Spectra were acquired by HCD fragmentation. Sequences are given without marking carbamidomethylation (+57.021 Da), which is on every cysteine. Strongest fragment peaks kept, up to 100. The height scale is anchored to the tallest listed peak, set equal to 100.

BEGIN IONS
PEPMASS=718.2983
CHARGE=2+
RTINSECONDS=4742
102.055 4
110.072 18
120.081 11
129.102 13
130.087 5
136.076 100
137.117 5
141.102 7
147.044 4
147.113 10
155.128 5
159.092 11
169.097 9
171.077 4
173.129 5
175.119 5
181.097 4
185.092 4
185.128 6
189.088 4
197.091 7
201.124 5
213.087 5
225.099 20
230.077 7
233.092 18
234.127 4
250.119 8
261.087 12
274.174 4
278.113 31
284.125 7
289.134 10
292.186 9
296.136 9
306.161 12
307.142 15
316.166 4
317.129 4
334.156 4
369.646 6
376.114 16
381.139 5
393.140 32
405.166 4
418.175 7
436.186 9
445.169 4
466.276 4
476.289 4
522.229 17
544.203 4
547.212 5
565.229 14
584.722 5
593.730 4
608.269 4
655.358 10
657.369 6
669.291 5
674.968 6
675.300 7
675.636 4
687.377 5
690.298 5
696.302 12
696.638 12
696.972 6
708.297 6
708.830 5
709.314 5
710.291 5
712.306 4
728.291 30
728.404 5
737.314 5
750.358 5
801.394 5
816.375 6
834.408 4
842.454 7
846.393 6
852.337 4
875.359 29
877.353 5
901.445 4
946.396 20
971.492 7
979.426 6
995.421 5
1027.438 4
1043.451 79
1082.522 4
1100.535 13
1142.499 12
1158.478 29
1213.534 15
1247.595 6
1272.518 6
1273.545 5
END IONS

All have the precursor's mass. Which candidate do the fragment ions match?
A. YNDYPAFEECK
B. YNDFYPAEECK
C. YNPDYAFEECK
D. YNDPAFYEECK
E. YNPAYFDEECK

The answer is YNDPAFYEECK, option D.

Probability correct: 0.99
Annotation: [(147.113, "y1+"), (307.142, "y2+"), (436.186, "y3+"), (565.229, "y4+"), (728.291, "y5+"), (875.359, "y6+"), (946.396, "y7+"), (1043.451, "y8+"), (522.229, "y8++"), (1158.478, "y9+"), (1272.518, "y10+"), (278.113, "b2+"), (393.140, "b3+"), (708.297, "b6+"), (129.102, "y1-H2O+"), (130.087, "y1-NH3+"), (289.134, "y2-H2O+"), (418.175, "y3-H2O+"), (261.087, "b2-NH3+"), (376.114, "b3-NH3+"), (544.203, "b5-NH3+"), (250.119, "a2+"), (141.102, "int PA-CO"), (169.097, "int PA"), (185.092, "int DP-CO"), (213.087, "int DP"), (230.077, "int ND"), (284.125, "int DPA"), (316.166, "int PAF"), (608.269, "int PAFYE"), (737.314, "int PAFYEE"), (102.055, "immonium E"), (120.081, "immonium F"), (136.076, "immonium Y")]